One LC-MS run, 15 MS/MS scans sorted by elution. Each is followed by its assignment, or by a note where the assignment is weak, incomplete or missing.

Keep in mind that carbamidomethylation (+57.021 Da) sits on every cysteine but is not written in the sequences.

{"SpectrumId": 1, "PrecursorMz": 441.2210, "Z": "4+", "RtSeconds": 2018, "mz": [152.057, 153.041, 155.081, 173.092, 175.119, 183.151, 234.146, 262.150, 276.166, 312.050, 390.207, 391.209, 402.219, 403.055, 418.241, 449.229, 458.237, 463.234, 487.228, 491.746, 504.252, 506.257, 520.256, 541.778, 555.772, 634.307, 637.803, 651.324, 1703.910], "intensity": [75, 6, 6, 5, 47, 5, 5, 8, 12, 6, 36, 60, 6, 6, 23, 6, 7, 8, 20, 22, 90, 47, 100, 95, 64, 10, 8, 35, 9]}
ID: RRGPAQDSGGGAFNNTR isolated at M+1
Probability correct: 0.99
Elemental formula: C70H113N29O25; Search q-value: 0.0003; Observed mass: 1760.855 Da (M+1 peak)
Assignments: {"y1": 175.12, "y2": 276.17, "y3": 390.21, "y4": 504.25, "y5": 651.32, "b4 2+": 234.15, "b7 2+": 391.21, "b9 2+": 463.23, "b10 2+": 491.75, "b11 2+": 520.26, "b12 2+": 555.77, "y4-NH3": 487.23, "int GP": 155.08}

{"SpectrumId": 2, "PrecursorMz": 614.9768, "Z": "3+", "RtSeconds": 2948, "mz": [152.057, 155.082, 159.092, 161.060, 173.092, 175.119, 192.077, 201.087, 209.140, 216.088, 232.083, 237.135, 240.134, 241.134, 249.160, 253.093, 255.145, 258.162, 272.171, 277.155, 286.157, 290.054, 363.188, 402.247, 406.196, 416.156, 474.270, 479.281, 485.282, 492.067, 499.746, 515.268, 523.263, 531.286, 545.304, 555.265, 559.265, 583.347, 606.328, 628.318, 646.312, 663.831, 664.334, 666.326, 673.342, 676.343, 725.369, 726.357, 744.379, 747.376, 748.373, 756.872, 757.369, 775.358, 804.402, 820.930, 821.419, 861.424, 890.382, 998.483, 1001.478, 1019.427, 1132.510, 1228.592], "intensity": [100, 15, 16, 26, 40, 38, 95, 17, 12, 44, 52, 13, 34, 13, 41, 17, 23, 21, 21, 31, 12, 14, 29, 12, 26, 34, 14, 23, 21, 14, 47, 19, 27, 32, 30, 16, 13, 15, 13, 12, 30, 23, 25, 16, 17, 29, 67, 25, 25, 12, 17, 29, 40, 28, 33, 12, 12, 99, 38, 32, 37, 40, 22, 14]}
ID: AEKWVTQHGGAMATTPR isolated at M+2
Probability correct: 0.99
Elemental formula: C79H125N25O24S; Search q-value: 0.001; Observed mass: 1841.909 Da (M+2 peak)
Assignments: {"y1": 175.12, "y2": 272.17, "y4": 474.27, "y5": 545.30, "y6": 676.34, "y7": 747.38, "y8": 804.40, "y9": 861.42, "y10": 998.48, "y10 2+": 499.75, "y13 2+": 663.83, "y14 2+": 756.87, "b2": 201.09, "b4": 515.27, "y2-NH3": 255.15, "y11-NH3 2+": 555.27, "a2": 173.09, "immonium W": 159.09, "y13 2+ iso1": 664.33, "y7 iso1": 748.37, "y14 2+ iso1": 757.37}

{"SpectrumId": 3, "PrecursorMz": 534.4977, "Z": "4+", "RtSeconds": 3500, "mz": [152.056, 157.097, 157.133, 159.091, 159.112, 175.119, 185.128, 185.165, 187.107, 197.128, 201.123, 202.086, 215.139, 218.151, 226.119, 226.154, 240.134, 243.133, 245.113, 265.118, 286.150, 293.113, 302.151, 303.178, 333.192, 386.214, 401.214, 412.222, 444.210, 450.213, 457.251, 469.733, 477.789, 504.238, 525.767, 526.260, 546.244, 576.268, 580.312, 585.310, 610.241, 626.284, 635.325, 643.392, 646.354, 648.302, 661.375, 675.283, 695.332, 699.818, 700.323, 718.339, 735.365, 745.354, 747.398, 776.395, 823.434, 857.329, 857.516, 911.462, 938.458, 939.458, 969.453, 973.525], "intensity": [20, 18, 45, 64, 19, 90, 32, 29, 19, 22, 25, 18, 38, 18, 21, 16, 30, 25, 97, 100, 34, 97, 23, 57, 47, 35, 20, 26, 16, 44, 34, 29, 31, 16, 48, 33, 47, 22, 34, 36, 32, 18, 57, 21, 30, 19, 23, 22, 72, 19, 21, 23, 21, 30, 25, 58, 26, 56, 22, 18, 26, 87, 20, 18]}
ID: YELEKPKYDVEECM[+15.9949]QR isolated at M+2
Probability correct: 0.75
Other possibilities: something unlisted (prob. 0.25)
Observed mass: 2133.962 Da (M+2 peak)
Assignments: {"y1": 175.12, "y2": 303.18, "y3": 450.21, "y4": 610.24, "b2": 293.11, "y2-NH3": 286.15, "y3-CH4SO": 386.21, "y4-CH4SO": 546.24, "y5-CH4SO": 675.28, "a2": 265.12}

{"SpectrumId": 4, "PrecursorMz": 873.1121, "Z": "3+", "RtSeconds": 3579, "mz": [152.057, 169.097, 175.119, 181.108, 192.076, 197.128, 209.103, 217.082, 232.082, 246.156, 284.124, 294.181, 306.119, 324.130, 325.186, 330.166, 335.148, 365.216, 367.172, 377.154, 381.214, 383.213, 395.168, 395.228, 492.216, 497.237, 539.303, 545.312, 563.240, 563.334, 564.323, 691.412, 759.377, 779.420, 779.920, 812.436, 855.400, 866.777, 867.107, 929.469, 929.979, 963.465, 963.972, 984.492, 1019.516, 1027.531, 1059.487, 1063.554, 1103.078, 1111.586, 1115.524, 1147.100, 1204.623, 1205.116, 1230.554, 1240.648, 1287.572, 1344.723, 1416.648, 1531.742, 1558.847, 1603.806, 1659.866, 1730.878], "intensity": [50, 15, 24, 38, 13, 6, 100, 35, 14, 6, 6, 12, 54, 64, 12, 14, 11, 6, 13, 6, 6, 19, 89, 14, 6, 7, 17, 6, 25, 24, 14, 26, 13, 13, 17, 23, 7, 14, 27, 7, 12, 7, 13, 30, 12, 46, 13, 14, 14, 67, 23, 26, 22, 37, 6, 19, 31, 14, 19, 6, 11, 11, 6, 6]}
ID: HADAPAPVQGDAAAPLRGDDKPATFK isolated at M+1
Probability correct: 0.90
Elemental formula: C114H178N34O37; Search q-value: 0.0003; Observed mass: 2616.314 Da (M+1 peak)
Assignments: {"y2": 294.18, "y3": 395.23, "y6": 691.41, "y12": 1344.72, "y15 2+": 779.42, "y18 2+": 929.47, "y20 2+": 1027.53, "y22 2+": 1111.59, "y23 2+": 1147.10, "y24 2+": 1204.62, "b2": 209.10, "b3": 324.13, "b4": 395.17, "b5": 492.22, "b8": 759.38, "b11": 1059.49, "b20 2+": 963.47, "y5-H2O": 545.31, "y22-NH3 2+": 1103.08, "b3-H2O": 306.12, "b4-H2O": 377.15, "a2": 181.11, "a4": 367.17, "precursor-H2O 3+": 866.78, "precursor-NH3 3+": 867.11, "int AP": 169.10, "int PV": 197.13, "int DAP": 284.12, "int PVQ": 325.19, "int PAPV": 365.22, "int PVQGD": 497.24, "y15 2+ iso1": 779.92, "b20 2+ iso1": 963.97, "y24 2+ iso1": 1205.12}

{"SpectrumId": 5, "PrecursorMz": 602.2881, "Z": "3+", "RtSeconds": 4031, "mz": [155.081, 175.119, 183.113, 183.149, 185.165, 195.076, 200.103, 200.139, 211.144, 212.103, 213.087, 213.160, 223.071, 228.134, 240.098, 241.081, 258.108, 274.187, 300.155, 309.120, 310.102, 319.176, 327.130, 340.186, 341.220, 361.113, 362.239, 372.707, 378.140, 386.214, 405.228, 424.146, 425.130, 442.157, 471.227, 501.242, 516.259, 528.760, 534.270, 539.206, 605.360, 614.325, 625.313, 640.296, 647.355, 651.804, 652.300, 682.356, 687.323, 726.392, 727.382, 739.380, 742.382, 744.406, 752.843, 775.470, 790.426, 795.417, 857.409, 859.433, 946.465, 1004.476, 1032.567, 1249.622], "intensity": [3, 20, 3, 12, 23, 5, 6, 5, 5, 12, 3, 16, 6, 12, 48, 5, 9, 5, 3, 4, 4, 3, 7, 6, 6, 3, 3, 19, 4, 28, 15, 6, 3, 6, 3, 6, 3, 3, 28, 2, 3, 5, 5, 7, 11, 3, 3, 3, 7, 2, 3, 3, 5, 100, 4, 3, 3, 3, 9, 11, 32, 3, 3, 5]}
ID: ADLMAVYERDPACHR isolated at M+1
Probability correct: 0.60
Other possibilities: something unlisted (prob. 0.40)
Observed mass: 1803.842 Da (M+1 peak)
Assignments: {"y1": 175.12, "y5": 640.30, "y10 2+": 651.80, "y11 2+": 687.32, "y12 2+": 752.84, "b3": 300.16, "y10 2+ iso1": 652.30}

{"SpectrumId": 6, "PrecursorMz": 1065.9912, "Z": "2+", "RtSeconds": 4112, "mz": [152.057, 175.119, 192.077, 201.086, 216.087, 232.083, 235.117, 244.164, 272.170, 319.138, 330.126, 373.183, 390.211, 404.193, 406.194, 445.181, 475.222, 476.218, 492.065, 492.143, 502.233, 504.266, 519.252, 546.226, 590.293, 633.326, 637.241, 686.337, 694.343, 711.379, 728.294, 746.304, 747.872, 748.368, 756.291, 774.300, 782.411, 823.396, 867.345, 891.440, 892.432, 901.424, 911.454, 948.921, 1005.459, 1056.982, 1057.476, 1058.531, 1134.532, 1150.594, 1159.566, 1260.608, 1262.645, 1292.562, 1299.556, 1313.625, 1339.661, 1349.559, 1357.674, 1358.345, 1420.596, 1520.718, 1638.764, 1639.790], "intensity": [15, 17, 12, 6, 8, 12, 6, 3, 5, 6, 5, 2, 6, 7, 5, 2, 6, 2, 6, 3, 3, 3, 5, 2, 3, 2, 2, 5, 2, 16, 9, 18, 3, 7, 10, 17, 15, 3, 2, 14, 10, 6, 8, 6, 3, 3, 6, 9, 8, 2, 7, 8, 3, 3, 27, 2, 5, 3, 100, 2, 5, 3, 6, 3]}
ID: AEEYGSHPTTFEAPAD[-18.0106]GTIR
Probability correct: 0.65
Other possibilities: AEEYGSHPTTFEAPADGT[-18.0106]IR (prob. 0.20); something unlisted (prob. 0.15)
Observed mass: 2129.968 Da
Assignments (top candidate): {"y1": 175.12, "y7": 711.38, "y8": 782.41, "y9": 911.45, "y10": 1058.53, "y11": 1159.57, "y12": 1260.61, "y13": 1357.67, "y14 2+": 747.87, "y16": 1638.76, "y17 2+": 901.42, "b2": 201.09, "b3": 330.13, "b6": 637.24, "b7": 774.30, "b12": 1349.56, "b13": 1420.60, "y7-NH3": 694.34, "y13-H2O": 1339.66, "y17-H2O 2+": 892.43, "b7-H2O": 756.29, "a7": 746.30, "precursor-H2O 2+": 1056.98, "precursor-NH3 2+": 1057.48, "int HP": 235.12, "int YGSH": 445.18}

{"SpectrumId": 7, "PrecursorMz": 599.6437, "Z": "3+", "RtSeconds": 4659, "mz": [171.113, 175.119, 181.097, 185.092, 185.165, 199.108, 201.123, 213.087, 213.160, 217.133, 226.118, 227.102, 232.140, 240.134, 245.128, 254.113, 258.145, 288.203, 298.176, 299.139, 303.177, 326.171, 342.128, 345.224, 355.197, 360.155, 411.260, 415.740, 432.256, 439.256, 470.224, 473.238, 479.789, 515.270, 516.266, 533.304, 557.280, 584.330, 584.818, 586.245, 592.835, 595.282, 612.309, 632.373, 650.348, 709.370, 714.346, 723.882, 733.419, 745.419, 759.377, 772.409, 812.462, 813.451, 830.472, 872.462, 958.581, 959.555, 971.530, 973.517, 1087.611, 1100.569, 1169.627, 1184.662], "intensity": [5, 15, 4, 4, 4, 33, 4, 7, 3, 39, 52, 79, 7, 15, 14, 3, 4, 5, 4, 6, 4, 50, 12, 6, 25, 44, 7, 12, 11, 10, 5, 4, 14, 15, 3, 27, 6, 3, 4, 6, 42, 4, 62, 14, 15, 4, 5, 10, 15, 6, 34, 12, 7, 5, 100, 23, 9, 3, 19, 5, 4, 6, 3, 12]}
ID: N[-17.0265]GVPFDPEKPTVTSGIR
Probability correct: 0.70
Other possibilities: something unlisted (prob. 0.30)
Observed mass: 1795.909 Da
Assignments: {"y1": 175.12, "y2": 288.20, "y3": 345.22, "y4": 432.26, "y5": 533.30, "y6": 632.37, "y7": 733.42, "y8": 830.47, "y8 2+": 415.74, "y9 2+": 479.79, "y10": 1087.61, "y11": 1184.66, "y11 2+": 592.84, "y12 2+": 650.35, "y13 2+": 723.88, "y14 2+": 772.41, "b3": 254.11, "y8-H2O": 812.46, "y8-NH3": 813.45, "a3": 226.12, "int SGI-H2O": 240.13, "int SGI": 258.15, "int PTV": 298.18, "int DPE": 342.13, "int PEK": 355.20, "int PFD": 360.16, "int DPEK": 470.22, "int PFDPEK": 714.35}

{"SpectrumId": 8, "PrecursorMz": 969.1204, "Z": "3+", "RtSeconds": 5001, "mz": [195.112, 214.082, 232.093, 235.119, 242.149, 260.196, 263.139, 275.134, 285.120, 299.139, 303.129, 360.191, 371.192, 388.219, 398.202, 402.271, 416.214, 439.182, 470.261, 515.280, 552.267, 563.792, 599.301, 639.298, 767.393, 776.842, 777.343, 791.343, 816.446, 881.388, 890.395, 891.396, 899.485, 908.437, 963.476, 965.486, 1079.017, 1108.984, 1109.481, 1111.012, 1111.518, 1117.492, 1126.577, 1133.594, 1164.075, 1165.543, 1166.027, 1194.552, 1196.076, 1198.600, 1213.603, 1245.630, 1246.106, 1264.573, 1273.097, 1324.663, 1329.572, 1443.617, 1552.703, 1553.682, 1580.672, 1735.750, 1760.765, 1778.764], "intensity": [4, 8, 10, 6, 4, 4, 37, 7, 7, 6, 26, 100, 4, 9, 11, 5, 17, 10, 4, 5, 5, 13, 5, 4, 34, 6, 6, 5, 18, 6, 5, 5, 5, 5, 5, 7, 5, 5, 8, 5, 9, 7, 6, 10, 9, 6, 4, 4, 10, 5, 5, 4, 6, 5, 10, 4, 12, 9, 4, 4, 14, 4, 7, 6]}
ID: YYGYTSRPEPDNHPTPPEDLSKPPF isolated at M+1
Probability correct: 0.90
Elemental formula: C133H186N32O42; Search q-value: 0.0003; Observed mass: 2904.339 Da (M+1 peak)
Assignments: {"y2": 263.14, "y3": 360.19, "y10": 1126.58, "y10 2+": 563.79, "b7": 891.40, "b9": 1117.49, "b11": 1329.57, "b12": 1443.62, "b13": 1580.67, "b15": 1778.76, "b19 2+": 1108.98, "b15-H2O": 1760.77, "b22-NH3 2+": 1264.57, "a2": 299.14, "int PP": 195.11, "int HP": 235.12, "int PEPD": 439.18, "int PPEDL": 552.27, "int PPEDLS": 639.30, "b19 2+ iso1": 1109.48}

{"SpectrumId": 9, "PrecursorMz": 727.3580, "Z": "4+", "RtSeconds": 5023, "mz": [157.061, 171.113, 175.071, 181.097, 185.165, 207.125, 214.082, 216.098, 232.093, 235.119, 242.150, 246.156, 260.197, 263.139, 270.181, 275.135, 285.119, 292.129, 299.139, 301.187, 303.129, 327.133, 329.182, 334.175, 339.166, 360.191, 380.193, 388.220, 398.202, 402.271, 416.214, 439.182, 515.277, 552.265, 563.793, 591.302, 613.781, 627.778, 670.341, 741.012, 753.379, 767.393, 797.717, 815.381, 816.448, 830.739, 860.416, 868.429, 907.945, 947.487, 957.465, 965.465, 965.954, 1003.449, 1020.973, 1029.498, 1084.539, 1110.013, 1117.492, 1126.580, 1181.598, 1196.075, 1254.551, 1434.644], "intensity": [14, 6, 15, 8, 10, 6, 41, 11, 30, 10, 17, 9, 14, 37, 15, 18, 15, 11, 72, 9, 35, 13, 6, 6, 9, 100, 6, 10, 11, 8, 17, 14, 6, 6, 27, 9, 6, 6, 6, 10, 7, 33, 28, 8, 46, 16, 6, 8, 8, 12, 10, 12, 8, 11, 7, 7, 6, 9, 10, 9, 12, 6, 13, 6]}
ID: SSGALVGLYQDGKTEM[+15.9949]APHMPTSEAALK isolated at M+1
Probability correct: 0.99
Elemental formula: C124H201N33O43S2; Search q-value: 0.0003; Observed mass: 2905.403 Da (M+1 peak)
Assignments: {"y2": 260.20, "y4": 402.27, "y8": 816.45, "y9": 947.49, "y10": 1084.54, "y11": 1181.60, "y11 2+": 591.30, "y15 2+": 815.38, "y17 2+": 907.95, "y18 2+": 965.47, "y20 3+": 741.01, "y22 2+": 1196.08, "y22 3+": 797.72, "y23 3+": 830.74, "y24 3+": 868.43, "b2": 175.07, "b3": 232.09, "b4": 303.13, "b5": 416.21, "b6": 515.28, "y19-NH3 2+": 1020.97, "b2-H2O": 157.06, "b3-H2O": 214.08, "b4-H2O": 285.12, "b5-H2O": 398.20, "a4": 275.14, "a5": 388.22, "int GL": 171.11, "int PH-CO": 207.13, "int SGA": 216.10, "int PH": 235.12, "int GAL": 242.15, "int LVG": 270.18, "int YQ": 292.13, "int SGAL": 329.18, "int GLY": 334.18}

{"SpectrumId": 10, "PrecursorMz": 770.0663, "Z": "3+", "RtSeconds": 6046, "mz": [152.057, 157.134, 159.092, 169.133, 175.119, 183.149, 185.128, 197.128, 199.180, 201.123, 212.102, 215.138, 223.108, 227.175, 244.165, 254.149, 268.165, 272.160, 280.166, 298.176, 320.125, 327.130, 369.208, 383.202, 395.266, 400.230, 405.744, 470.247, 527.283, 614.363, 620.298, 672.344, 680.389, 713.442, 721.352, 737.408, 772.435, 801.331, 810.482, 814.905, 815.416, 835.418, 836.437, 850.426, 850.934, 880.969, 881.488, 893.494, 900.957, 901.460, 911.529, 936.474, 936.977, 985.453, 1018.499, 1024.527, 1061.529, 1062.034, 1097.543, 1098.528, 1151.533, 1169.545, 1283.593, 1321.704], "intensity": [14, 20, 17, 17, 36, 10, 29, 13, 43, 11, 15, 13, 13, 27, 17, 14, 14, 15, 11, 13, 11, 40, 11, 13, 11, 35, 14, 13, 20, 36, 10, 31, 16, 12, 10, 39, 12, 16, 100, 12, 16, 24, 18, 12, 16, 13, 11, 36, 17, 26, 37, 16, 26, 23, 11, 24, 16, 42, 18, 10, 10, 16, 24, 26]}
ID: WAAAHAAGVFGDEITPVTIPQR isolated at M+1
Probability correct: 0.90
Elemental formula: C105H159N29O30; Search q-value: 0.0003; Observed mass: 2307.177 Da (M+1 peak)
Assignments: {"y1": 175.12, "y3": 400.23, "y5": 614.36, "y7": 810.48, "y7 2+": 405.74, "y8": 911.53, "b9": 835.42, "b13": 1283.59, "y3-NH3": 383.20, "int TPV-H2O": 280.17, "int TPV": 298.18, "int FGD": 320.13, "immonium W": 159.09}

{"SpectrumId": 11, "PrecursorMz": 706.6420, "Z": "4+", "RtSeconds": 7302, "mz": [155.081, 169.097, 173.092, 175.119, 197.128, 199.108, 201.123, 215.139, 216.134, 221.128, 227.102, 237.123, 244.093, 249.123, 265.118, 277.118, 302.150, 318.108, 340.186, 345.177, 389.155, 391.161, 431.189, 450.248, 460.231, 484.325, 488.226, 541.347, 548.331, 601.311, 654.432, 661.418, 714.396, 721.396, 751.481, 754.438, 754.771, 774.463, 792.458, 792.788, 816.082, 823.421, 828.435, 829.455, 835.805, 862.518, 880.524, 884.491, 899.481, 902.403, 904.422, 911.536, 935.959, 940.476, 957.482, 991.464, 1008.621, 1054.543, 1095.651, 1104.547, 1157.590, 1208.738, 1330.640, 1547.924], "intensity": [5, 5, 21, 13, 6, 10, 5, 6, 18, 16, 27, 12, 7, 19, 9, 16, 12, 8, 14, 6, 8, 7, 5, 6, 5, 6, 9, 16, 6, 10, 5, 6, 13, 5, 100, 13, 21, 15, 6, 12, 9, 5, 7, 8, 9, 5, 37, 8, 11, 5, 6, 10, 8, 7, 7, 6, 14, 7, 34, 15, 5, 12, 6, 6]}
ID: ATFENPGD[-18.0106]HVLLPEIISKEPLGPLVR
Probability correct: 0.60
Other possibilities: ATFE[-18.0106]NPGDHVLLPEIISKEPLGPLVR (prob. 0.15); something unlisted (prob. 0.25)
Observed mass: 2822.539 Da
Assignments (top candidate): {"y1": 175.12, "y4": 484.33, "y5": 541.35, "y6": 654.43, "y7": 751.48, "y8": 880.52, "y9": 1008.62, "y10": 1095.65, "y10 2+": 548.33, "y11": 1208.74, "y12 2+": 661.42, "y14": 1547.92, "y14 2+": 774.46, "y21 3+": 754.44, "y22 3+": 792.46, "y24 3+": 884.49, "b2": 173.09, "y8-H2O": 862.52, "b2-H2O": 155.08, "b3-H2O": 302.15, "b4-H2O": 431.19, "int PE-CO": 199.11, "int IS": 201.12, "int SK": 216.13, "int TF-CO": 221.13, "int PE": 227.10, "int EN": 244.09, "int TF": 249.12, "int FE": 277.12, "int LPE": 340.19, "int SKE": 345.18, "int PGD[-18.0106]H": 389.16, "int FEN": 391.16, "int PGD[-18.0106]HV": 488.23, "int PGD[-18.0106]HVL": 601.31, "y21 3+ iso1": 754.77, "y22 3+ iso1": 792.79}

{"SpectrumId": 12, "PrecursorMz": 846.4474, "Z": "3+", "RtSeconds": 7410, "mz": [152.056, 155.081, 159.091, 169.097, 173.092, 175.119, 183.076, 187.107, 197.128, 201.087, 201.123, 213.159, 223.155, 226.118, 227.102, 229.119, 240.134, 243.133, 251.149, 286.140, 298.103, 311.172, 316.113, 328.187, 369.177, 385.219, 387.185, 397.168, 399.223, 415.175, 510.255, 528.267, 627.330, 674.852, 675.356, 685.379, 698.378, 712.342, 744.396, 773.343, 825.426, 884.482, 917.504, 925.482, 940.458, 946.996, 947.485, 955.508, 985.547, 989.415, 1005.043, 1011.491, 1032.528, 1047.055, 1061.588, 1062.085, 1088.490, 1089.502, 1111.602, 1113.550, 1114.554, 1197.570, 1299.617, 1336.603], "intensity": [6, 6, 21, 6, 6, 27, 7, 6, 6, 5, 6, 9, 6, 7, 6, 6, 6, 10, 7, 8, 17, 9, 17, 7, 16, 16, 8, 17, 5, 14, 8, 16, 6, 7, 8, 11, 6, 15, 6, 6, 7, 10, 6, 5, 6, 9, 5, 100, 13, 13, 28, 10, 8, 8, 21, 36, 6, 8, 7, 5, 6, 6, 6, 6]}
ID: EADVLVPTLNDRIDAGLLAQAGER isolated at M+1
Probability correct: 0.90
Elemental formula: C108H182N32O38; Observed mass: 2536.320 Da (M+1 peak)
Assignments: {"y1": 175.12, "y7": 744.40, "y10": 985.55, "y13 2+": 685.38, "y18 2+": 955.51, "y19 2+": 1005.04, "y20 2+": 1061.59, "b2": 201.09, "b3": 316.11, "b4": 415.18, "b5": 528.27, "b6": 627.33, "b8": 825.43, "y18-NH3 2+": 947.00, "b2-H2O": 183.08, "b3-H2O": 298.10, "b4-H2O": 397.17, "b5-H2O": 510.26, "a2": 173.09, "a4": 387.19, "int VP": 197.13, "int ID-CO": 201.12, "int VL": 213.16, "int ID": 229.12, "int ADV": 286.14, "int DVL": 328.19, "int DRI": 385.22, "int ADVL": 399.22, "y20 2+ iso1": 1062.09}

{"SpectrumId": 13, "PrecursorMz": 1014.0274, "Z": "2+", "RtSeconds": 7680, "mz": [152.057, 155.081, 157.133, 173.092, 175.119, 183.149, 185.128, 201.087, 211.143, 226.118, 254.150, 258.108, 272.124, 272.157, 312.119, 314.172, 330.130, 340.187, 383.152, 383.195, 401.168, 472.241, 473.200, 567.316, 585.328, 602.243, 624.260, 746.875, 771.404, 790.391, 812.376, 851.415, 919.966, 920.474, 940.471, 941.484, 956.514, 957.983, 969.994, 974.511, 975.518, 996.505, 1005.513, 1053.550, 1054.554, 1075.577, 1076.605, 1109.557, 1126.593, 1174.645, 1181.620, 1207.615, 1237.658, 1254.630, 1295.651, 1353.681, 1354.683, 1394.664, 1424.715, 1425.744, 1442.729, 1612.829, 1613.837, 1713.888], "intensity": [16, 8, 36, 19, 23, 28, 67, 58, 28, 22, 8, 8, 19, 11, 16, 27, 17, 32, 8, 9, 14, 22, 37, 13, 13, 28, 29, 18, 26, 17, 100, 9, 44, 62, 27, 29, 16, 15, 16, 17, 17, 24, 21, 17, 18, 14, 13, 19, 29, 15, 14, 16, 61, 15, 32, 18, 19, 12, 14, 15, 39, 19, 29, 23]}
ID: LAETGLFNQIKPLEFDVA and a sodium ion in place of a proton (+21.982 Da), position not fixed by the fragments
Probability correct: 0.90
Observed mass: 2026.040 Da
Assignments: {"y4": 473.20, "y5": 602.24, "y7": 812.38, "y8": 940.47, "y9": 1053.55, "y10": 1181.62, "y11": 1295.65, "y12": 1442.73, "y14": 1612.83, "y15": 1713.89, "b2": 185.13, "b3": 314.17, "b5": 472.24, "b6": 585.33, "b9": 974.51, "b16 2+": 919.97, "y12-H2O": 1424.72, "b6-H2O": 567.32, "a2": 157.13, "precursor-NH3 2+": 1005.51, "int PLE": 340.19, "int PLEFD[+21.9819]": 624.26, "b16 2+ iso1": 920.47, "b9 iso1": 975.52, "y9 iso1": 1054.55, "y14 iso1": 1613.84}

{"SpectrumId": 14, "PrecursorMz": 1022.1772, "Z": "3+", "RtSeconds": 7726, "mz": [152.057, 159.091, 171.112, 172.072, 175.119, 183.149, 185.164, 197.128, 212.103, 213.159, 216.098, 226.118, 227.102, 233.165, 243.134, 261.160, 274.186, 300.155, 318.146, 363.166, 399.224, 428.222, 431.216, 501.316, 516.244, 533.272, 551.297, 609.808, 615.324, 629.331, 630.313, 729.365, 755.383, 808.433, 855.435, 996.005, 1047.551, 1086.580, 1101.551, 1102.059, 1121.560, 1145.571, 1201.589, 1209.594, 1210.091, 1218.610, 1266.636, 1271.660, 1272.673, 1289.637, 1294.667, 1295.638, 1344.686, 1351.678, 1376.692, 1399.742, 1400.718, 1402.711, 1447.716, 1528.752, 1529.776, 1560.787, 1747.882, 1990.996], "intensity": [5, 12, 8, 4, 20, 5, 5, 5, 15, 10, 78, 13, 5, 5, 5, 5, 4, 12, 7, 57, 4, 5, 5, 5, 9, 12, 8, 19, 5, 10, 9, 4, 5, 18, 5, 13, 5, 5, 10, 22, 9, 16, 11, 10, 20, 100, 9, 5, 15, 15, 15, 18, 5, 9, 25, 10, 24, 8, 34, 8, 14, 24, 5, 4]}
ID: TNFLGIESPN[+0.9840]PFWLASAPPTDKEYNVR
Probability correct: 0.90
Elemental formula: C141H206N34O43; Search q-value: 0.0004; Observed mass: 3063.510 Da
Assignments: {"y1": 175.12, "y2": 274.19, "y4": 551.30, "y6": 808.43, "y9": 1121.56, "y10": 1218.61, "y10 2+": 609.81, "y11": 1289.64, "y12": 1376.69, "y13": 1447.72, "y14": 1560.79, "y17": 1991.00, "y17 2+": 996.01, "y19 2+": 1102.06, "y20 2+": 1145.57, "y21 2+": 1210.09, "y22 2+": 1266.64, "y24 2+": 1351.68, "b2": 216.10, "b3": 363.17, "b5": 533.27, "y10-NH3": 1201.59, "y11-H2O": 1271.66, "b5-NH3": 516.24, "b6-NH3": 629.33, "int LG": 171.11, "int FL-CO": 233.17, "int IE": 243.13, "int FL": 261.16, "int GIE": 300.16, "immonium W": 159.09}

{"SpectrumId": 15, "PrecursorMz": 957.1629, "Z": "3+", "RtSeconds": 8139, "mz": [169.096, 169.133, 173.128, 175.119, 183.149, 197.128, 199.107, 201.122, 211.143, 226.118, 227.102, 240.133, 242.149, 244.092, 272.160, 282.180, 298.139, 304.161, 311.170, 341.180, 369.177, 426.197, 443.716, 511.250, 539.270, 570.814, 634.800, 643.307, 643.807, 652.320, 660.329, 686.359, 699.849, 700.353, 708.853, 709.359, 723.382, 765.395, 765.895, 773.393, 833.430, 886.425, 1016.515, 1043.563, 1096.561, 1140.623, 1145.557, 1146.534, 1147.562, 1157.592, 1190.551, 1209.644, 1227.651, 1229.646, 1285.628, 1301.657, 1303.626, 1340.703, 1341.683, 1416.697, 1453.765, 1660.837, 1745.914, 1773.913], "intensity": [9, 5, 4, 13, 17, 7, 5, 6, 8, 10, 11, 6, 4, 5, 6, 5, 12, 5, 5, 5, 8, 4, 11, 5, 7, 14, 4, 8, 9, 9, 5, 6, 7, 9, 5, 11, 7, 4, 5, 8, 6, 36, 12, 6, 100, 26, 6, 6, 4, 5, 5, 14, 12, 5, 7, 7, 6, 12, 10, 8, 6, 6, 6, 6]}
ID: ESGLGINPQLNGTIIMLPIPELNEER plus a sodium ion in place of a proton (+21.982 Da), site not determined
Probability correct: 0.40
Other possibilities: something unlisted (prob. 0.60)
Observed mass: 2868.467 Da
Assignments: {"y1": 175.12, "y2": 304.16, "y5": 660.33, "y7": 886.43, "y7 2+": 443.72, "y9": 1096.56, "y10": 1209.64, "y12": 1453.77, "b11": 1145.56, "b13": 1303.63, "b14": 1416.70, "b16": 1660.84, "b17": 1773.91, "y5-NH3": 643.31, "a17": 1745.91, "int LP-CO": 183.15, "int PE-CO": 199.11, "int LP": 211.14, "int PQ": 226.12, "int PE": 227.10, "int QL": 242.15, "int NE": 244.09, "int GTI": 272.16}

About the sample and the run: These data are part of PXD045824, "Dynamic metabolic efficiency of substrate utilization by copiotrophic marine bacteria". The study's record names Alteromonas macleodii and Ruegeria pomeroyi DSS-3. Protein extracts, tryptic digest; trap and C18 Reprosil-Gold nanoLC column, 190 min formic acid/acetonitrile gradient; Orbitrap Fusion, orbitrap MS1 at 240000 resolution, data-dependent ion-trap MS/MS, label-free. Conditions of this sample: strain: DSS-3; material: cells; medium: glucose + acetate. Proteins were subjected to digestion with trypsin. What were the spectra measured on? Orbitrap Fusion.